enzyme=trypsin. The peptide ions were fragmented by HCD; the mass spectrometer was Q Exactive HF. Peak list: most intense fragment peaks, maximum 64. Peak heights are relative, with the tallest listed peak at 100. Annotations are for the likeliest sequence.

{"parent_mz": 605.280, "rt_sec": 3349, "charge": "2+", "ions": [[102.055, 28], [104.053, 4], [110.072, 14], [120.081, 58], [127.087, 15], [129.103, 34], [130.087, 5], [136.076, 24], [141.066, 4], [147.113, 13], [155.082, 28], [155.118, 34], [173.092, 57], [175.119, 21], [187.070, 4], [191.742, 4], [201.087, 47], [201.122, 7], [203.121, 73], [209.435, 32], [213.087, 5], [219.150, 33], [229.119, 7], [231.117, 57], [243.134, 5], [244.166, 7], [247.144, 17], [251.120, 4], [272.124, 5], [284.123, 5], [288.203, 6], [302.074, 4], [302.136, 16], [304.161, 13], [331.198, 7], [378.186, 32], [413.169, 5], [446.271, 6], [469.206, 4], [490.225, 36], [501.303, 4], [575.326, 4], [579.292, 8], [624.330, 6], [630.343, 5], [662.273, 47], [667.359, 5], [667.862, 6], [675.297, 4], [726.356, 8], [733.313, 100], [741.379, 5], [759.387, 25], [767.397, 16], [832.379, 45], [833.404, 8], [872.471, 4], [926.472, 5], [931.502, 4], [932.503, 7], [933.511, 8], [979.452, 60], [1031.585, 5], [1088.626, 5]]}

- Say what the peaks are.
  102.06 = immonium E, 104.05 = immonium M, 120.08 = immonium F, 175.12 = y1, 187.07 = internal-GE, 203.12 = a2, 219.15 = internal-FV-CO, 231.12 = b2, 247.14 = internal-FV, 304.16 = y2, 378.19 = b3, 490.23 = y4, 662.27 = y6, 733.31 = y7, 832.38 = y8, 979.45 = y9

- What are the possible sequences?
  VMFVAGDGEER
Confidence: firm, 99%
Close rivals: none close

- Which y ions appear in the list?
  y1, y2, y4, y6, y7, y8 and y9.

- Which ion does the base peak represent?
  The peak at m/z 733.313 is assigned to y7, which represents the last 7 residues (AGDGEER), charge 1+.

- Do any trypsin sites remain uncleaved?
  It has none.